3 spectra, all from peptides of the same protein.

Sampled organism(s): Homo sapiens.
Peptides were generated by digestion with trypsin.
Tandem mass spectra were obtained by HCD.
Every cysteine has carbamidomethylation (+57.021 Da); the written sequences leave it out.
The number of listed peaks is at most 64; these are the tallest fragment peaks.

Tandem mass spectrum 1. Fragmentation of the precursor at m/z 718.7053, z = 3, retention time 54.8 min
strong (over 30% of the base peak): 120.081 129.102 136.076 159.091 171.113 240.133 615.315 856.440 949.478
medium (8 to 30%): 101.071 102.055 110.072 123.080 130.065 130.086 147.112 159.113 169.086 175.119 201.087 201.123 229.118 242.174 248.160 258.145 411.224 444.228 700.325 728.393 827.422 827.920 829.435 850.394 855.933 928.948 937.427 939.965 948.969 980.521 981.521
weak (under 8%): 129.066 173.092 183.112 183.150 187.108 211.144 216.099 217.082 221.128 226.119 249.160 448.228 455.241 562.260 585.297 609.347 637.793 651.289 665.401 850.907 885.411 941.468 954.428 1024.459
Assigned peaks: y(1)-H2O = 129.102; immonium Y = 136.076; y(16)++ 13C = 949.478; b(2)-H2O = 240.133; immonium W = 159.091; y(5) = 615.315; immonium F = 120.081; y(16)++ = 948.969; y(1) = 147.112; b(2) = 258.145; y(15)++ = 855.933; y(3) = 411.224; y(7) = 829.435; y(6) = 728.393; a(1) = 102.055; y(1)-NH3 = 130.086; y(2) = 248.160; immonium Q = 101.071; y(16)-H2O++ = 939.965; b(3) = 444.228; y(14)++ = 827.422
Likeliest peptide: [Acetyl]-SKWGPLKDNEQTIGFYTK
Posterior probability: 99%

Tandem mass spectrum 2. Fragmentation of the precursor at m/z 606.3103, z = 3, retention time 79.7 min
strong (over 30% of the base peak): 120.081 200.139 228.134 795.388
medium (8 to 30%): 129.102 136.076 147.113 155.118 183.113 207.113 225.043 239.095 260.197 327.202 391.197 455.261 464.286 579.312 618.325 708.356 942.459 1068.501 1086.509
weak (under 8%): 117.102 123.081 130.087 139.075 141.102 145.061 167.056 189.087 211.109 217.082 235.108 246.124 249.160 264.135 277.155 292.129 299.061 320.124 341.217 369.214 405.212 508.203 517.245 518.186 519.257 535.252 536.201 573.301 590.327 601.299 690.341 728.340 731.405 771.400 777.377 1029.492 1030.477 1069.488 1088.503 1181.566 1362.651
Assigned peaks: immonium F = 120.081; a(2) = 200.139; b(2) = 228.134; y(7) = 795.388; immonium Y = 136.076; y(10) = 1086.509; y(4) = 464.286; y(6) = 708.356; y(5) = 579.312; b(5) = 618.325; b(3) = 327.202; int VQY = 391.197; y(1) = 147.113; int SF-CO = 207.113; y(2) = 260.197; y(8) = 942.459; b(4) = 455.261; y(10)-H2O = 1068.501; y(1)-H2O = 129.102; int N[Deamidated]GF = 320.124; b(2)-NH3 = 211.109; y(9) = 1029.492; y(1)-NH3 = 130.087; int SF = 235.108; b(5)-NH3 = 601.299; int QY = 292.129; int YL-CO = 249.160; y(6)-H2O = 690.341; y(10)-NH3 = 1069.488; int QY-CO = 264.135; int SE = 217.082; b(7)-NH3 = 771.400; int QYL = 405.212; int YL = 277.155; b(6) = 731.405; a(5) = 590.327; int IVQ = 341.217; y(7)-H2O = 777.377; int GS = 145.061; y(12) = 1362.651; int SE-CO = 189.087
Likeliest peptide: NIVQYLGSFSEN[Deamidated]GFIK
Posterior probability: 99%

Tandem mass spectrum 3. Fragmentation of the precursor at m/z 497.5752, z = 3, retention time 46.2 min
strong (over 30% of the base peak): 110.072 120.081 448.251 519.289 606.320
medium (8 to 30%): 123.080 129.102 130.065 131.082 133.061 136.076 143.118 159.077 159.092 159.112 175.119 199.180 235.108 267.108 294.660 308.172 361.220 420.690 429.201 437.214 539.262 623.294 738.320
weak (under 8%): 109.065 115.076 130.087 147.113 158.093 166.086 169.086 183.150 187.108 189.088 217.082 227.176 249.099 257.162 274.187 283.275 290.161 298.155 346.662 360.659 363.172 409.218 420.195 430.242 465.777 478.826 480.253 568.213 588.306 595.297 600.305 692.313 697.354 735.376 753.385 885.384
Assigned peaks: y(4) = 448.251; immonium F = 120.081; y(6) = 606.320; y(5) = 519.289; immonium H = 110.072; int SA-CO = 131.082; int SV-CO = 159.112; y(1) = 175.119; y(3) = 361.220; b(4) = 437.214; int SA = 159.077; b(6) = 738.320; int FS = 235.108; immonium W = 159.092; b(3) = 308.172; int HE = 267.108; a(2) = 143.118; y(6)-H2O++ = 294.660; b(5) = 623.294; int SV = 187.108; int HEWN[Deamidated] = 568.213; b(7) = 885.384; y(1)-NH3 = 158.093; y(6)-H2O = 588.306; b(3)-H2O = 290.161; y(2) = 274.187; y(7) = 753.385; a(5) = 595.297; y(7)-H2O = 735.376; y(4)-H2O = 430.242; a(4) = 409.218; y(2)-NH3 = 257.162; b(6)-H2O++ = 360.659; int HE-H2O = 249.099
Likeliest peptide: GIHEWN[Deamidated]FSASSVR
Posterior probability: 99%

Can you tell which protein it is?
Mitogen-activated protein kinase kinase kinase 5 (MAP3K5, Q99683).

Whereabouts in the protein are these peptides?
GIHEWNFSASSVR (598-610), NIVQYLGSFSENGFIK (736-751), SKWGPLKDNEQTIGFYTK (768-785).

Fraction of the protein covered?
The coverage comes to 47 of 1374 residues, or 3%.